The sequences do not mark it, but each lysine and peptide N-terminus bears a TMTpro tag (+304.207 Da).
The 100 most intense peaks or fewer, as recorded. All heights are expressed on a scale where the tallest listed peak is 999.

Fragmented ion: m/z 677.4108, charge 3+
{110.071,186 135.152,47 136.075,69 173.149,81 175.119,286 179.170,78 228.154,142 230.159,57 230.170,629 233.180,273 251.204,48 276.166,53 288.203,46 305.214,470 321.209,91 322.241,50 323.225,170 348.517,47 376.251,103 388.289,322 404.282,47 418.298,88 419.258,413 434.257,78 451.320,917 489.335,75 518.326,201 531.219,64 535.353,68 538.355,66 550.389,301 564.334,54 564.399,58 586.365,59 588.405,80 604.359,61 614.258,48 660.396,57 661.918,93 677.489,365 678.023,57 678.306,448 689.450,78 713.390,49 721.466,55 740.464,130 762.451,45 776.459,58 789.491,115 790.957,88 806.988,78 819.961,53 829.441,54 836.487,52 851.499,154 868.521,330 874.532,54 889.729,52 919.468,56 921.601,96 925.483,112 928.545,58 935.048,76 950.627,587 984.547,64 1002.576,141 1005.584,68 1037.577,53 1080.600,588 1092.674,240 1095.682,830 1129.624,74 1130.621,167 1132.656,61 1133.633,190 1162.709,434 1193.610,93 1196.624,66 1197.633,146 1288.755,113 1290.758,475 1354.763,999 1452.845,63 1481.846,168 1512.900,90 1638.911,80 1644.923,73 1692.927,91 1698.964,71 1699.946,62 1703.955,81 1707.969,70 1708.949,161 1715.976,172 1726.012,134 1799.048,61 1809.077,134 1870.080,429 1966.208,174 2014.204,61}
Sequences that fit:
- NVKPDQW(kyn)VK	90%
Molecular formula: C74[13C]21H155N17[15N]6O24; Explained intensity: 32%; Bond coverage: 7 of 8; Protein match: Puromycin-sensitive aminopeptidase (Npepps, Q11011); Observed mass: 2029.211 Da; Order taken from the database: P4-D5
Annotation: 135.152 reporter ion; 305.214 intact tag; 419.258 b1; 451.320 y1; 518.326 b2; 531.219 internal PDQW(kyn); 550.389 y2; 740.464 y3; 851.499 y4-NH3; 868.521 y4; 950.627 b3; 1080.600 y6; 1162.709 b5; 1290.758 b6; 1512.900 y7

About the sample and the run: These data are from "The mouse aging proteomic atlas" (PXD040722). Derived from Mus musculus. The sample: strain: C57BL/6J; genotype: wild type; mixed in run: ages 6, 15, 24 and 30 months. Protein digestion was performed with trypsin. The instrument was Orbitrap Fusion Lumos.